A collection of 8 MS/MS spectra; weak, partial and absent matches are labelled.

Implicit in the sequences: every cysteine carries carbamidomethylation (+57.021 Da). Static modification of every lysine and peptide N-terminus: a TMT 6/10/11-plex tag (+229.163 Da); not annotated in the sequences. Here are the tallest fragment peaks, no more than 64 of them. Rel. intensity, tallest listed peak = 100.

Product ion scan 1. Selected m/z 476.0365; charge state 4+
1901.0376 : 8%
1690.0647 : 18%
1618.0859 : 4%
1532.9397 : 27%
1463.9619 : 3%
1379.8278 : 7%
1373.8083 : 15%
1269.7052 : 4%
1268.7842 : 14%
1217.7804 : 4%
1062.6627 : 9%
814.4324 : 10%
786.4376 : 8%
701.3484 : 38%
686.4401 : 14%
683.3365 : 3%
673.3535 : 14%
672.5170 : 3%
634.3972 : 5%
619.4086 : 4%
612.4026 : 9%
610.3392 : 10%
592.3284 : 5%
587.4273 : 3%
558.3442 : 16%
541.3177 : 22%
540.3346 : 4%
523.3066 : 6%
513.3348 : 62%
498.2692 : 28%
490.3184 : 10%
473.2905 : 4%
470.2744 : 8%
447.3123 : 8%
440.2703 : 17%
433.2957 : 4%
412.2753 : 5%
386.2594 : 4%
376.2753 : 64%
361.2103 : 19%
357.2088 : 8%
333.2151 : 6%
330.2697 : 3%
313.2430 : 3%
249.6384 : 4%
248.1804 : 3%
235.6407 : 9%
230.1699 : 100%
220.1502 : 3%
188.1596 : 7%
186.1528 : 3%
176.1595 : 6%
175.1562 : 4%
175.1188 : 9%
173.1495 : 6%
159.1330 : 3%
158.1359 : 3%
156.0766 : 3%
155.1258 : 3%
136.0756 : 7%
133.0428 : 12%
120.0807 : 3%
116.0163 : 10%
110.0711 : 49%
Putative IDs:
* MHLAGKTEQAK 0.90
Ions assigned: immonium H (110.0711) | intact tag (230.1699) | b(2)++ (249.6384) | a(1)+ (333.2151) | b(1)+ (361.2103) | y(1)+ (376.2753) | y(2)+ (447.3123) | a(2)+ (470.2744) | b(2)+ (498.2692) | y(3)-NH3+ (558.3442)

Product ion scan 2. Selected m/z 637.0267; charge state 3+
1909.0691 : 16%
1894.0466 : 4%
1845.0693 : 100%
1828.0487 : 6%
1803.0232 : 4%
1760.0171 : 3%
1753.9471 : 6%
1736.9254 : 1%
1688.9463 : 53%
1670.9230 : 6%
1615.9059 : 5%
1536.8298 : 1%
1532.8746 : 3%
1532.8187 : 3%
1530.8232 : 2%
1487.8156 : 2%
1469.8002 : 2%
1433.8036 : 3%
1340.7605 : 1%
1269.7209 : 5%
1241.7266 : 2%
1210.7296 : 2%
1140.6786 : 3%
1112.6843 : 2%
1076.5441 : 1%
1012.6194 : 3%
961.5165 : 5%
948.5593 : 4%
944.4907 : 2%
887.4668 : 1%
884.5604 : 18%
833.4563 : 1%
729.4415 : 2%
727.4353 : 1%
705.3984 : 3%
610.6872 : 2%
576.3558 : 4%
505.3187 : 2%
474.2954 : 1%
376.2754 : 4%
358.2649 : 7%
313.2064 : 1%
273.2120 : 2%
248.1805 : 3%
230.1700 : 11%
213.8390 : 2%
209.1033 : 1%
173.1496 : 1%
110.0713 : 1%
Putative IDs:
* M[+15.9949]VKDQQEAEK 0.90
Ions assigned: intact tag (230.1700) | y(1)-H2O+ (358.2649) | y(1)+ (376.2754) | y(2)+ (505.3187) | y(3)+ (576.3558) | y(4)+ (705.3984) | y(5)+ (833.4563) | b(4)-CH4SO+ (884.5604) | y(6)-NH3+ (944.4907) | b(4)+ (948.5593) | y(6)+ (961.5165) | b(5)-CH4SO+ (1012.6194) | y(7)+ (1076.5441) | b(6)-CH4SO+ (1140.6786) | b(7)-CH4SO+ (1269.7209) | b(8)-CH4SO+ (1340.7605) | y(8)+ (1433.8036) | b(9)-CH4SO+ (1469.8002) | y(9)+ (1532.8746) | precursor+ (1909.0691)

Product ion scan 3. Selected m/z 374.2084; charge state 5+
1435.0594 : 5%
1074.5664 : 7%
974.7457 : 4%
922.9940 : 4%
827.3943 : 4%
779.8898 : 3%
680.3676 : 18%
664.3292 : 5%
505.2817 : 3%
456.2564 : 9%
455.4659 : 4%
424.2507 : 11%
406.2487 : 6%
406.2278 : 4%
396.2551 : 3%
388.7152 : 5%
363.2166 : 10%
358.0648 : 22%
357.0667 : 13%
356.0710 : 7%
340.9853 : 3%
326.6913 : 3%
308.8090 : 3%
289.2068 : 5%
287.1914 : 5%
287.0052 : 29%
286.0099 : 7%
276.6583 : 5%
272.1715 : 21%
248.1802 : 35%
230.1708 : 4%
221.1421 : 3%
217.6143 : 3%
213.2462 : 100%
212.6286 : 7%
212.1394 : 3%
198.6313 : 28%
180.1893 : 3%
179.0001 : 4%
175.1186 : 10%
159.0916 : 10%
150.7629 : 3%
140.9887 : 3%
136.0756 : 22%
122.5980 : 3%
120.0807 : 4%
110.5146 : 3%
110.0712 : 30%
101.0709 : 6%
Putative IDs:
* HGQQCLKMPGPR 0.90
Ions assigned: immonium Q (101.0709) | immonium H (110.0712) | y(1)+ (175.1186) | b(2)++ (212.6286) | intact tag (230.1708) | y(2)+ (272.1715) | b(3)++ (276.6583) | a(2)+ (396.2551) | b(2)+ (424.2507) | b(4)+ (680.3676)

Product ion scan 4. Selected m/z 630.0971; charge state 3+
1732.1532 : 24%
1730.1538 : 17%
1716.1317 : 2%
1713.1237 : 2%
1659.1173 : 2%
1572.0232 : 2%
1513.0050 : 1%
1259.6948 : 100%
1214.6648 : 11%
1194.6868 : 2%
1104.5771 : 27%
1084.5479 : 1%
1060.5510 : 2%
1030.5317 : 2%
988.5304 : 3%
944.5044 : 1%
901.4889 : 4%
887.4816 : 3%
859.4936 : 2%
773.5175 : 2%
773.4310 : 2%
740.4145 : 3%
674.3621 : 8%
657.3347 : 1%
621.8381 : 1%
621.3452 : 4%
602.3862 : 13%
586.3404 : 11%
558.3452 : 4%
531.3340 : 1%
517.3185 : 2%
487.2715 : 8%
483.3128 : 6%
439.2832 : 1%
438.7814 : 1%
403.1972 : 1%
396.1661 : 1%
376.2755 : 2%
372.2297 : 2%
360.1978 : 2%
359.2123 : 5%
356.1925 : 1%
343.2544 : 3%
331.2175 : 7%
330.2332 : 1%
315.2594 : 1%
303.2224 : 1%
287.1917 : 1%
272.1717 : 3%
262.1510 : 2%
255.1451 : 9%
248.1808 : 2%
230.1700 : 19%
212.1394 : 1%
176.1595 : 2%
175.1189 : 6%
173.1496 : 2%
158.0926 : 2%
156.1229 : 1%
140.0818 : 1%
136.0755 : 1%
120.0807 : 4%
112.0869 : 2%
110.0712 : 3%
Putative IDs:
* IIEVKNKK 0.50
* IIKNEVKK 0.10
Ions assigned, assuming the first: intact tag (230.1700) | a(1)+ (315.2594) | b(1)+ (343.2544) | y(1)+ (376.2755) | y(7)++ (773.5175) | b(7)+ (1513.0050)

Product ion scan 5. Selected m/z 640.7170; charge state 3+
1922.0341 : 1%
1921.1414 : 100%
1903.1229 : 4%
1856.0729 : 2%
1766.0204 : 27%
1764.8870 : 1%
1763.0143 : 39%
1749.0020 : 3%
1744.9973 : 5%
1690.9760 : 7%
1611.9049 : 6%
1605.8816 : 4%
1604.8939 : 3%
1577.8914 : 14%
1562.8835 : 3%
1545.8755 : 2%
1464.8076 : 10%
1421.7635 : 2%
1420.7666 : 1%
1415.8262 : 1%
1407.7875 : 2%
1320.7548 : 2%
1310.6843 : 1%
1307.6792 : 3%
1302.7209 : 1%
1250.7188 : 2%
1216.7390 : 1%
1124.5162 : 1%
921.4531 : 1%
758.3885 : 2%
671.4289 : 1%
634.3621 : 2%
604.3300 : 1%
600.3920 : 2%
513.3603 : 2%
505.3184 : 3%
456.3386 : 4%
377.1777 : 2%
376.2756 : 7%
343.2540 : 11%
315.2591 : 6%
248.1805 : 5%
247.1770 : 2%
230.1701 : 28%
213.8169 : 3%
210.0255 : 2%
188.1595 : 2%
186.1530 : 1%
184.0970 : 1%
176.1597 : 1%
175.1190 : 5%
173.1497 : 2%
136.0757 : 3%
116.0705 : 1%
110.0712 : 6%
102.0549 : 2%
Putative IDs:
* LLGSAGSNKEEK 0.99
Ions assigned: immonium E (102.0549) | intact tag (230.1701) | a(1)+ (315.2591) | b(1)+ (343.2540) | y(1)+ (376.2756) | b(2)+ (456.3386) | y(2)+ (505.3184) | b(3)+ (513.3603) | b(4)+ (600.3920) | y(3)+ (634.3621) | b(5)+ (671.4289) | y(8)+ (1320.7548) | y(9)+ (1407.7875) | b(10)+ (1415.8262) | y(10)+ (1464.8076) | y(11)+ (1577.8914)

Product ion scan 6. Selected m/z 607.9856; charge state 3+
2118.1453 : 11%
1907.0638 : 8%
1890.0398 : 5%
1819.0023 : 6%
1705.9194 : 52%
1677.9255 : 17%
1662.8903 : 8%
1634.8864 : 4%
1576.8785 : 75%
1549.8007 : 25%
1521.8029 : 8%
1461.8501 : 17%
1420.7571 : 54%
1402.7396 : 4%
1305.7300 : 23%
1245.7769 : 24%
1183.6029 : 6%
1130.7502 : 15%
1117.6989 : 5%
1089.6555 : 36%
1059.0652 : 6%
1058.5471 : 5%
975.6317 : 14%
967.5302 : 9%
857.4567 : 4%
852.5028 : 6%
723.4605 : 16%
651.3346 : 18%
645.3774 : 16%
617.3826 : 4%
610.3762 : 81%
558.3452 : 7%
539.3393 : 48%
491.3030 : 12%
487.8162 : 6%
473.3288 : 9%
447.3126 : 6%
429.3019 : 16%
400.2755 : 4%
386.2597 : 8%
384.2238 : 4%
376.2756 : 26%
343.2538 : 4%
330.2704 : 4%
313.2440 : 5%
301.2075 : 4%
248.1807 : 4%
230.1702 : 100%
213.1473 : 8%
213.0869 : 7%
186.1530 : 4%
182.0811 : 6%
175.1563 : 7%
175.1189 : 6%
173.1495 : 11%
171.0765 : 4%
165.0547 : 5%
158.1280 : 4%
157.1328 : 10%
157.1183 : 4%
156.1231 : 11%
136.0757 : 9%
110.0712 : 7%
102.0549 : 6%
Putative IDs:
* LSQSPDSNLCDK 0.90
Ions assigned: intact tag (230.1702) | b(1)+ (343.2538) | y(1)+ (376.2756) | y(2)+ (491.3030) | b(3)+ (558.3452) | a(4)+ (617.3826) | b(4)+ (645.3774) | y(3)+ (651.3346) | b(6)+ (857.4567)

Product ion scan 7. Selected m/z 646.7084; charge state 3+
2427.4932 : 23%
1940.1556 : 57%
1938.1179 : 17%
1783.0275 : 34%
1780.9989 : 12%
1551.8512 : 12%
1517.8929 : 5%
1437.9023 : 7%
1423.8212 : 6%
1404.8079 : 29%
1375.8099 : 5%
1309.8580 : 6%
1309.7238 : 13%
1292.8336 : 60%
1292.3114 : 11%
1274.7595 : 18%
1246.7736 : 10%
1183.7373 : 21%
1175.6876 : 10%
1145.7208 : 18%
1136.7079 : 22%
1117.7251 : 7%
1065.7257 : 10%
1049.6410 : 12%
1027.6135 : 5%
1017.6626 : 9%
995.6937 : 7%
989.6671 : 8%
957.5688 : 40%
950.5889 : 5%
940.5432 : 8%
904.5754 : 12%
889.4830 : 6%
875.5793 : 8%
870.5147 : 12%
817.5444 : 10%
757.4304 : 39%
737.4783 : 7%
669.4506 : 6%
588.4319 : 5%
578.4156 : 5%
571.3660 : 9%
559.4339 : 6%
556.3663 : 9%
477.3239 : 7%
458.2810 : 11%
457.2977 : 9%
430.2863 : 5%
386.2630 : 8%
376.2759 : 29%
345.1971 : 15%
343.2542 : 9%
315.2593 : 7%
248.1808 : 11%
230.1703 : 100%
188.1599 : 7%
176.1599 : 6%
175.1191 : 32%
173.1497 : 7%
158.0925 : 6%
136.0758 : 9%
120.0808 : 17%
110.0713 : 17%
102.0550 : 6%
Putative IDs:
* VFKTDMELEVLR 0.90
Ions assigned: immonium E (102.0550) | immonium F (120.0808) | y(1)-NH3+ (158.0925) | y(1)+ (175.1191) | intact tag (230.1703) | y(7)+ (889.4830) | b(5)+ (1049.6410) | b(7)+ (1309.7238) | b(8)-H2O+ (1404.8079) | b(9)+ (1551.8512) | precursor+ (1938.1179)

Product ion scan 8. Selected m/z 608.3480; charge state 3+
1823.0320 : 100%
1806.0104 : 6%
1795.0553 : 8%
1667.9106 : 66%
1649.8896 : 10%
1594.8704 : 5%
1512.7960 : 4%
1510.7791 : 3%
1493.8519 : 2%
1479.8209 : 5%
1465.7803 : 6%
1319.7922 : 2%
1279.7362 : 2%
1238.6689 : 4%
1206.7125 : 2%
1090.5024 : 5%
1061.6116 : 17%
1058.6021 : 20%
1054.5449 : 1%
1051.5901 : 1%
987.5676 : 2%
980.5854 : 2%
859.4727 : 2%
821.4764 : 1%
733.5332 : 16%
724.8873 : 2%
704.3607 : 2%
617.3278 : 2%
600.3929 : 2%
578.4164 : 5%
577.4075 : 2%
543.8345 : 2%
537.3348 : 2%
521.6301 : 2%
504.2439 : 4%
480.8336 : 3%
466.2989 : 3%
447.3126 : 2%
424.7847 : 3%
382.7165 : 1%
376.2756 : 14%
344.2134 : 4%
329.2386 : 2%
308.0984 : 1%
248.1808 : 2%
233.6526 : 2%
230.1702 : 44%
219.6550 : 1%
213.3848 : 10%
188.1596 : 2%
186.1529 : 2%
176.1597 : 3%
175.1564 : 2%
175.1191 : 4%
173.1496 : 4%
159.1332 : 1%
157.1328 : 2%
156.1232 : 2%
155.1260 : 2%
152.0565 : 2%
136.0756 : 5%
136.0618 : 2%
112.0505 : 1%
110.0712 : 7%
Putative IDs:
* NCLSAAEDKK 0.90
Ions assigned: intact tag (230.1702) | b(1)+ (344.2134) | y(1)+ (376.2756) | y(3)++ (424.7847) | b(2)+ (504.2439) | b(3)+ (617.3278) | b(4)+ (704.3607) | y(2)+ (733.5332) | b(8)+ (1090.5024) | y(7)+ (1206.7125) | y(8)+ (1319.7922) | y(9)+ (1479.8209) | precursor+ (1823.0320)

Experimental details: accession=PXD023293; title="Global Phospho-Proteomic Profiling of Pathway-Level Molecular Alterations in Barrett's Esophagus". The sample under study is from Homo sapiens. Enzymatic digestion was performed using trypsin. The instrument used was Q Exactive HF-X. These are deconvoluted peaks, so an ion of higher charge, the precursor included, can appear at its 1+ m/z.